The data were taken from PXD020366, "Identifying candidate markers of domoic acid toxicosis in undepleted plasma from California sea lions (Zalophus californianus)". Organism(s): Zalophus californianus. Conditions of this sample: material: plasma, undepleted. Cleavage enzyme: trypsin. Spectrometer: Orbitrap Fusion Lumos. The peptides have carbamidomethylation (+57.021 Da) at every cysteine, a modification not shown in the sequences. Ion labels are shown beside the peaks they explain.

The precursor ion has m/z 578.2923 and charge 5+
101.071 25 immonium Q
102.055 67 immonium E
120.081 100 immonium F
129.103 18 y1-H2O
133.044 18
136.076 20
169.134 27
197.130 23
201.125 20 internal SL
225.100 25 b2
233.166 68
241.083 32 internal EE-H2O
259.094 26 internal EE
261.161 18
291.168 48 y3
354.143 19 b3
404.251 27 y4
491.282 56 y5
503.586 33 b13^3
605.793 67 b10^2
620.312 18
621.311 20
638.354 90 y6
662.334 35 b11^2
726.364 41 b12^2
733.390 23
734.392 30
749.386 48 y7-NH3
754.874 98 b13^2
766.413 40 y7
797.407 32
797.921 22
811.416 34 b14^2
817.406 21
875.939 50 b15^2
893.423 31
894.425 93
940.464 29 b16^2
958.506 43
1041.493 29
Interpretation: SHELHLNNHQIQGLEEELQFSLGSK
Match probability: 0.99
Elemental formula: C125H195N37O42
Error: -0.3 ppm
Bond coverage: 14 of 24
Protein's organism: Zalophus californianus
Measured neutral mass: 2886.425 Da